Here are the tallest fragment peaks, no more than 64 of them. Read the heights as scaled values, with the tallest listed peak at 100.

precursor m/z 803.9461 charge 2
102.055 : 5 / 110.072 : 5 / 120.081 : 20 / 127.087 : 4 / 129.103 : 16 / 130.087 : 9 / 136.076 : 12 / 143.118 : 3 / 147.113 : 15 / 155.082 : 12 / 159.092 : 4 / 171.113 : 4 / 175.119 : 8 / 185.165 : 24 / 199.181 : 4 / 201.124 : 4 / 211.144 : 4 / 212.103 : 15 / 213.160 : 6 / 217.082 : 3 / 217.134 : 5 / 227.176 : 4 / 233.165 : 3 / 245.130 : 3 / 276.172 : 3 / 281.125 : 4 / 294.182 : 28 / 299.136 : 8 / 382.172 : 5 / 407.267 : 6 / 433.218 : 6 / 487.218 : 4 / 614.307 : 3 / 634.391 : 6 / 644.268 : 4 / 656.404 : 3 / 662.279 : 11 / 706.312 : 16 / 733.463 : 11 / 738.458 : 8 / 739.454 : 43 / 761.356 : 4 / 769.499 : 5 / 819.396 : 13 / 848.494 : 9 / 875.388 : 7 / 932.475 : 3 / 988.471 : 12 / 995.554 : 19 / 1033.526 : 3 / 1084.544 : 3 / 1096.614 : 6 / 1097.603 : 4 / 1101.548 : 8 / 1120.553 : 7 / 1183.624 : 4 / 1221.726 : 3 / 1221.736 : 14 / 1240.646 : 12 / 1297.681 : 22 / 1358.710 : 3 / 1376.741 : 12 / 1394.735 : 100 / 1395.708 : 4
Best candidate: VIPGGSTFDVNLIFK (confident, 99%)
Modifications: none | Molecular formula: C76H119N17O21 | Theoretical neutral mass: 1605.8766 Da | Share of listed intensity explained: 59% | Cleavages seen: 12 of 14 | Organism: Trypanosoma brucei
Assignments: imm(F) = 120.081; PG-CO internal = 127.087; y1-H2O = 129.103; y1-NH3 = 130.087; y1 = 147.113; PG internal = 155.082; a2 = 185.165; LI-CO internal = 199.181; IP internal = 211.144; PGG internal = 212.103; b2 = 213.160; LI internal = 227.176; y2-H2O = 276.172; y2 = 294.182; PGGS internal = 299.136; y3 = 407.267; y5 = 634.391; y6 = 733.463; y7 = 848.494; y8 = 995.554; y9 = 1096.614; y10 = 1183.624; y11 = 1240.646; y12 = 1297.681; y13-H2O = 1376.741; y13 = 1394.735

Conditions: The sample is from Trypanosoma brucei. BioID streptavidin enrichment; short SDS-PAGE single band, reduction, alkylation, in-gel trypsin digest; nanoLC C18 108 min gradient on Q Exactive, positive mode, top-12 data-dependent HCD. The sample: material: cells; time: bloodstream form. Digested with trypsin. The mass spectrometer used for acquisition was Q Exactive. Where isotope peaks gave a fragment's charge, it was converted to its singly charged m/z.